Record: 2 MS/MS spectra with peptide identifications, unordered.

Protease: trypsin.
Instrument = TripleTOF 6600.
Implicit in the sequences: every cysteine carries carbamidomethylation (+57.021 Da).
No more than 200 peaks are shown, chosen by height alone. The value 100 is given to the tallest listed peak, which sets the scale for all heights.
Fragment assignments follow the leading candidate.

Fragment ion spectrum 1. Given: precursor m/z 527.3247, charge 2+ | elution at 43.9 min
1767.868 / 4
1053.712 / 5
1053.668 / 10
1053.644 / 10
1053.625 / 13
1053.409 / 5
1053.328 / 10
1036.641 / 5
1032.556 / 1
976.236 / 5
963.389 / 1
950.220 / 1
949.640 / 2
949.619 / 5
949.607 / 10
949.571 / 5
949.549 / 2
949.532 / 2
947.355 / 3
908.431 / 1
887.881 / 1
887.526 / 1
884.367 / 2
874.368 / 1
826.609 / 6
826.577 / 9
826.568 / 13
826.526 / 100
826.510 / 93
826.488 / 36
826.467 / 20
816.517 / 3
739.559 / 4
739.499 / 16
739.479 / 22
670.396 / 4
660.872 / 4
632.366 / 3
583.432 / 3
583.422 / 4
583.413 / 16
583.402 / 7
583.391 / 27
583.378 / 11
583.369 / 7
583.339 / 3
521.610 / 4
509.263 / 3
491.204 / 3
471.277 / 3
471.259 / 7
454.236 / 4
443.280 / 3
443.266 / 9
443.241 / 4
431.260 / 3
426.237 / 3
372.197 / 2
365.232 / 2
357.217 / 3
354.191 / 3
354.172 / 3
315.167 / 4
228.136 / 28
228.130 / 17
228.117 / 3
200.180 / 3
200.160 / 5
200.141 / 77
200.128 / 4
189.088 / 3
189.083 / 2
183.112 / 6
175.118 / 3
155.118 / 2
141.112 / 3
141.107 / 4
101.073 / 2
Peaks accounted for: 175.118 -> y1+ +R; 583.391 -> y5+; 739.479 -> y7+ +GV; 826.510 -> y8+ +S; 228.136 -> b2+ +NI; 315.167 -> b3+ +S; 471.259 -> b5+ +GV; 354.172 -> b4-H2O+; 454.236 -> b5-NH3+; 200.141 -> a2+; 1053.644 -> prec+
Possible identities:
1. NISGVPLVVR	0.90
Molecular formula: C47H84N14O13

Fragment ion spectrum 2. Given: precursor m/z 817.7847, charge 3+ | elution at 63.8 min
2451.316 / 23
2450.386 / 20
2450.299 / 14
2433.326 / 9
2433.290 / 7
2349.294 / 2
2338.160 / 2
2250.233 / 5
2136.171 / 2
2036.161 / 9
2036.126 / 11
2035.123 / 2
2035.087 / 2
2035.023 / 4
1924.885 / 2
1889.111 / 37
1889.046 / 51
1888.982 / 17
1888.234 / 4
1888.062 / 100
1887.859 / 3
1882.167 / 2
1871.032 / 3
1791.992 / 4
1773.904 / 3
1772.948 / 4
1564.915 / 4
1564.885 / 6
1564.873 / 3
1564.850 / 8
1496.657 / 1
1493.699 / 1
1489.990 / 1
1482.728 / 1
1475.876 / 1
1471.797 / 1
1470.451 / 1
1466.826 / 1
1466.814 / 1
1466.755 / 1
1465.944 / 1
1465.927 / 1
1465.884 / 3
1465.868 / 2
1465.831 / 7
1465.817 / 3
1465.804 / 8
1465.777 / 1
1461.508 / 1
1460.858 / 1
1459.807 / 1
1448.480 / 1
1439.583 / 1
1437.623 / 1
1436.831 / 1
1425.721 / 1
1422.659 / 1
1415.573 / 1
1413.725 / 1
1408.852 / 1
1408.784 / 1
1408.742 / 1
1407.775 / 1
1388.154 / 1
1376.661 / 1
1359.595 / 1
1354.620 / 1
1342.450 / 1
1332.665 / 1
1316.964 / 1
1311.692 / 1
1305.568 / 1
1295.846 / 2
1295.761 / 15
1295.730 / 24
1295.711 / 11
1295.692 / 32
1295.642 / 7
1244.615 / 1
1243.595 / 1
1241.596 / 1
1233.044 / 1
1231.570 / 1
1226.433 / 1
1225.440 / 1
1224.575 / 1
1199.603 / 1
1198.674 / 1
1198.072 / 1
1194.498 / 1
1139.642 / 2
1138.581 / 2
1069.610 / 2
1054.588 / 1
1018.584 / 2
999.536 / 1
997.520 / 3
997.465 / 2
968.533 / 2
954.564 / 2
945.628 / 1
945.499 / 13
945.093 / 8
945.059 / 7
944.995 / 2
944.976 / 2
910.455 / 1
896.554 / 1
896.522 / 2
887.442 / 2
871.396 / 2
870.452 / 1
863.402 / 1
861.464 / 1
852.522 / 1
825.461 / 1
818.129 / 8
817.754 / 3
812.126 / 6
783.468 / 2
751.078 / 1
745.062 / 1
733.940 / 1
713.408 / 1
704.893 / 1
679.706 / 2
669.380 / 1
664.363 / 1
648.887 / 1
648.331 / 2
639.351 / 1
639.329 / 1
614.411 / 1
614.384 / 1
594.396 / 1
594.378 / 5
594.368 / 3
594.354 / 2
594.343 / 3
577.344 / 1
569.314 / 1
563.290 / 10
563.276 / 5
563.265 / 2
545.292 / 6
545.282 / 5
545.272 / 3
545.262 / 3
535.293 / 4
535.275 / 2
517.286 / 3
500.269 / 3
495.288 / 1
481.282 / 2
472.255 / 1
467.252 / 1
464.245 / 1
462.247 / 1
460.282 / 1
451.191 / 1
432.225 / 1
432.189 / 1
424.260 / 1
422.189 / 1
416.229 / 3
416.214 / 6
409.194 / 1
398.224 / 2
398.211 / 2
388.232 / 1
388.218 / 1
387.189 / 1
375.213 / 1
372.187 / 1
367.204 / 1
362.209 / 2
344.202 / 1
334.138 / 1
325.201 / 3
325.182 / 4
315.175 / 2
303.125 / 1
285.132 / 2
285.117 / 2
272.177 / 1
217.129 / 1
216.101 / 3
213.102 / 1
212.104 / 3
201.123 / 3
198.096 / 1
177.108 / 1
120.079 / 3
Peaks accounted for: 614.411 -> y6+; 852.522 -> y8+ +TH; 1054.588 -> y10+ +TT; 1198.674 -> y12+ +GS; 1295.711 -> y13+ +P; 704.893 -> y14++ +L; 1465.817 -> y15+ +G; 1564.885 -> y16+ +V; 1791.992 -> y18+ +NI; 896.522 -> y18++; 2036.126 -> y20+ +FP; 1018.584 -> y20++; 751.078 -> y22+++ +NT; 201.123 -> b2+ +LS; 416.214 -> b4+ +NT; 563.276 -> b5+ +F; 639.351 -> y13-H2O++; 1871.032 -> y19-H2O+; 398.211 -> b4-H2O+; 545.272 -> b5-H2O+; 870.452 -> b8-NH3+; 968.533 -> b9-H2O+; 910.455 -> b18-H2O++; 388.218 -> a4+; 535.293 -> a5+; 812.126 -> prec-NH3+++; 120.079 -> Imm-F
Possible identities:
1. LSNTFPNIVGLPGSTTTHALLAAR	0.90
Molecular formula: C109H179N31O33